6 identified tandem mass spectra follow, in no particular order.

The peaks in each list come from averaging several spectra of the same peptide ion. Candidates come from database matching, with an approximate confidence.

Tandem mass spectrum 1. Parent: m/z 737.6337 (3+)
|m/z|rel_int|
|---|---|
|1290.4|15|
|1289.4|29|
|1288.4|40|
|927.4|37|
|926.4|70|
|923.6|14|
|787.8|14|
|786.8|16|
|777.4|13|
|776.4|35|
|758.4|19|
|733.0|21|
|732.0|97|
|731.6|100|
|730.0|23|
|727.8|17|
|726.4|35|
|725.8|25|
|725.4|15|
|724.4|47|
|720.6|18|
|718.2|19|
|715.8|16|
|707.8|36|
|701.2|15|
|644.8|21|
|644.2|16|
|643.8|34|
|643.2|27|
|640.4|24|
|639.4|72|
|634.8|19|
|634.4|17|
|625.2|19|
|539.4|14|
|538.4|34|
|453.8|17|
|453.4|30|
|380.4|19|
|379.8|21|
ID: RYEC[Carbamidomethyl]DSDC[Carbamidomethyl]SDFHTYLSR, 0.90
Stretches of unproven order: R1-D5, C8-D10, Y14-R17
Assignments: 538.4 (y4), 639.4 (y5), 776.4 (y6), 923.6 (y7), 643.2 (y10++), 701.2 (y11++), 724.4 (b5), 926.4 (b7), 1288.4 (b10), 718.2 (b11++), 786.8 (b12++), 758.4 (y6-H2O), 634.4 (y10-H2O++), 731.6 (p-H2O+++), 539.4 (y4 isotope), 640.4 (y5 isotope), 725.4 (b5 isotope), 777.4 (y6 isotope), 927.4 (b7 isotope), 1289.4 (b10 isotope)

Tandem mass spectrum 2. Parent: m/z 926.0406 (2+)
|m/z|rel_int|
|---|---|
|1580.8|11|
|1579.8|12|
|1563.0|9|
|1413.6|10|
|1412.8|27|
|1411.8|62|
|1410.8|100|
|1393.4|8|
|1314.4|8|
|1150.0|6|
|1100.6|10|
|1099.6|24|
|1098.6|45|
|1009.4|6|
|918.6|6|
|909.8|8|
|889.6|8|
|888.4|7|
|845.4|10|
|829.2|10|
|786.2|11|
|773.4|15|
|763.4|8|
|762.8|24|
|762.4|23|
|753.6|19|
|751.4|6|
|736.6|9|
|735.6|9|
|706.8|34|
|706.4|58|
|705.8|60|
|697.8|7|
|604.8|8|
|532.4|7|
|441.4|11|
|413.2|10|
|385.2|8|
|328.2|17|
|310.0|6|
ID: TLLIPSQPIDLQFIPR, 0.99
Stretches of unproven order: T1-L3, P5-Q7, P8-I9, L11-Q12, P15-R16
Assignments: 385.2 (y3), 532.4 (y4), 773.4 (y6), 888.4 (y7), 1098.6 (y9), 1410.8 (y12), 705.8 (y12++), 762.8 (y13++), 328.2 (b3), 441.4 (b4), 1579.8 (b14), 604.8 (y10-H2O++), 1563.0 (b14-NH3), 413.2 (a4), 753.6 (y13-H2O++ or b7), 1099.6 (y9 isotope), 1411.8 (y12 isotope), 1580.8 (b14 isotope)

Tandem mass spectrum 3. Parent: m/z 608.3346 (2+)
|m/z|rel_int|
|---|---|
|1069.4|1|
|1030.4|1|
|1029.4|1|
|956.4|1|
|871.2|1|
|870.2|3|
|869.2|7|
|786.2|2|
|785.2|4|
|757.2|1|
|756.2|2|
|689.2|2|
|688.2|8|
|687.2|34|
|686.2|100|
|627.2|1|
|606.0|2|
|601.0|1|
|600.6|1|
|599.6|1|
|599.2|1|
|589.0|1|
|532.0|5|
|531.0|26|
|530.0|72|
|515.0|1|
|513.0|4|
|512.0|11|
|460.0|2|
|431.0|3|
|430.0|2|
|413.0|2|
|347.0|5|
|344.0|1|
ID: SVPFVPELSLQ, 0.99
Stretches of unproven order: S1-F4, P6-E7, S9-L10
Assignments: 347.0 (y3), 686.2 (y6), 785.2 (y7), 431.0 (b4), 530.0 (b5), 756.2 (b7), 869.2 (b8), 1069.4 (b10), 512.0 (b5-H2O), 513.0 (b5-H2O isotope), 531.0 (b5 isotope), 687.2 (y6 isotope), 757.2 (b7 isotope), 786.2 (y7 isotope), 870.2 (b8 isotope)

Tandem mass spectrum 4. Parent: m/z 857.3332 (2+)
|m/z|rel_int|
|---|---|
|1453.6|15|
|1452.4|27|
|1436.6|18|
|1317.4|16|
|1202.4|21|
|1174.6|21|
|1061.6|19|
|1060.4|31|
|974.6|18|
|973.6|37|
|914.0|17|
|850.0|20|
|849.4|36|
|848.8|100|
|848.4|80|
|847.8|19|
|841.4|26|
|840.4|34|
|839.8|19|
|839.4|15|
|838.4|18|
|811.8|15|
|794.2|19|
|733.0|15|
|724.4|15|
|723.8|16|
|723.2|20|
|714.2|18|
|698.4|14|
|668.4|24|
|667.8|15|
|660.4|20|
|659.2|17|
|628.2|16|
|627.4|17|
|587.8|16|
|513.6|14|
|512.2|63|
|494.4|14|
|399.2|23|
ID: SYEC[Carbamidomethyl]NSDC[Carbamidomethyl]ADLHSR, 0.99
Stretches of unproven order: S1-E3, D7-C8, S13-R14
Assignments: 399.2 (y3), 512.2 (y4), 627.4 (y5), 698.4 (y6), 973.6 (y8), 1060.4 (y9), 1174.6 (y10), 587.8 (y10++), 667.8 (y11++), 1202.4 (b10), 1452.4 (b12), 1317.4 (y11-NH3), 723.2 (b6-H2O), 838.4 (b7-H2O), 848.8 (p-H2O++), 974.6 (y8 isotope), 1061.6 (y9 isotope), 1453.6 (b12 isotope)

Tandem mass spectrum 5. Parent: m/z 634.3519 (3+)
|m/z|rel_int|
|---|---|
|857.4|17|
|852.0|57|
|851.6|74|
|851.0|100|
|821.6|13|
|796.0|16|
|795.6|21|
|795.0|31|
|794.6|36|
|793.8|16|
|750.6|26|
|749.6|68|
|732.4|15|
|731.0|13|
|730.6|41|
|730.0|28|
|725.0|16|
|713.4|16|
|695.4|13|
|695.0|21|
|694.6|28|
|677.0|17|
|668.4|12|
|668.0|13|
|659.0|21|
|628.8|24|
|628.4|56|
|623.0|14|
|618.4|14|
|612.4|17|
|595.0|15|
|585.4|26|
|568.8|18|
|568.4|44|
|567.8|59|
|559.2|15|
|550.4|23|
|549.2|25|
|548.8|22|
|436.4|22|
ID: TVIEAAKPGVSVLSLC[Carbamidomethyl]EK, 0.99
Stretches of unproven order: T1-V2, P8-V12, L13-S14, C16-K18
Assignments: 436.4 (y3), 549.2 (y4), 749.6 (y6), 595.0 (y11++), 659.0 (y12++), 694.6 (y13++), 730.0 (y14++), 794.6 (y15++), 851.0 (y16++), 585.4 (b6), 713.4 (b7), 677.0 (b14++), 618.4 (y5-H2O), 732.4 (y6-NH3), 567.8 (y16+++ or b12-H2O++), 628.4 (p-H2O+++), 750.6 (y6 isotope)

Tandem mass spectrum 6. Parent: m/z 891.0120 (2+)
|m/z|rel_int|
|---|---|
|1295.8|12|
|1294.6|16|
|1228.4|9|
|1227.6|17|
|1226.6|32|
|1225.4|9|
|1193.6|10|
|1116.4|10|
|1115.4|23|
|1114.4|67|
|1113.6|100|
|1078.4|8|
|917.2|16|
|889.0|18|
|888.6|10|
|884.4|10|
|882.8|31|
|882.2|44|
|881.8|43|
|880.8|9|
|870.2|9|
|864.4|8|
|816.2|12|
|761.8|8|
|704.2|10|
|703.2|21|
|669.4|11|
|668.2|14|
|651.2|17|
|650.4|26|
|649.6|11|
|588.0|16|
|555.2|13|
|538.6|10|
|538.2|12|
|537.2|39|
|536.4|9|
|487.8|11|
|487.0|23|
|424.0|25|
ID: SVALAILPVTLDTPTNR, 0.90
Stretches of unproven order: S1-I6, P8-V9, P14-R17
Assignments: 487.0 (y4), 588.0 (y5), 703.2 (y6), 816.2 (y7), 917.2 (y8), 1113.6 (y10), 1226.6 (y11), 555.2 (b6), 668.2 (b7), 864.4 (b9), 1078.4 (b11), 1193.6 (b12), 1294.6 (b13), 424.0 (b5-H2O), 537.2 (b6-H2O), 650.4 (b7-H2O), 882.2 (p-H2O++), 538.2 (b6-H2O isotope), 704.2 (y6 isotope), 1114.4 (y10 isotope), 1227.6 (y11 isotope)

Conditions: Species sampled: Danio rerio. Fragmentation was done with CID. Fragment masses are of low resolution, good to about 0.5 m/z.